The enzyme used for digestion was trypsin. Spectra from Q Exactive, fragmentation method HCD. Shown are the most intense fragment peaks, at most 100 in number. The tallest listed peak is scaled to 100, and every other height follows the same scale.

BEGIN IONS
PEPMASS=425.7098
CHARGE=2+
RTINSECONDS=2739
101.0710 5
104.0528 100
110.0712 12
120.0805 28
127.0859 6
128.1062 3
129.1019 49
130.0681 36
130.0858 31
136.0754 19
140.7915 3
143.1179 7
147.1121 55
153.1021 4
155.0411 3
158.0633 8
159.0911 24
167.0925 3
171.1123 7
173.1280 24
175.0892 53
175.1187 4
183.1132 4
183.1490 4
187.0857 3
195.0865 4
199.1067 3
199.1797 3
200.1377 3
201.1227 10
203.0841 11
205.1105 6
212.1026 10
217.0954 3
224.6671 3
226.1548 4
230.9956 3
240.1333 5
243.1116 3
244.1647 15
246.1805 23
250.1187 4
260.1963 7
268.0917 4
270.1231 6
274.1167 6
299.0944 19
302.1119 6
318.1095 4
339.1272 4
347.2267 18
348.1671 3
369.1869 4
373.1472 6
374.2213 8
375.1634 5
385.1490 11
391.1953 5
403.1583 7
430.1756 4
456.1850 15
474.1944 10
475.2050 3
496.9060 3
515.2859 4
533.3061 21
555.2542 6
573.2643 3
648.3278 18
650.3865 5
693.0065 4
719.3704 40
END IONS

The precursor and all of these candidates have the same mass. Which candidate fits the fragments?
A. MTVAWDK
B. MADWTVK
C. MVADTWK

Selected: B, MADWTVK. Matching the b and y ions to the spectrum gives 2 for A, 8 for B and 2 for C.

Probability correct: 0.99
Peak labels: 104.0528 -> M immonium; 147.1121 -> y1; 175.0892 -> a2; 129.1019 -> y1-H2O; 719.3704 -> y6; 130.0858 -> y1-NH3; 159.0911 -> W immonium; 173.1280 -> TV-CO internal; 246.1805 -> y2; 533.3061 -> y4; 648.3278 -> y5; 347.2267 -> y3; 385.1490 -> DWT-H2O internal; 203.0841 -> b2; 474.1944 -> ADWT internal; 201.1227 -> TV internal; 403.1583 -> DWT internal; 274.1167 -> DW-CO internal; 302.1119 -> DW internal; 373.1472 -> ADW internal; 183.1132 -> TV-H2O internal; 318.1095 -> b3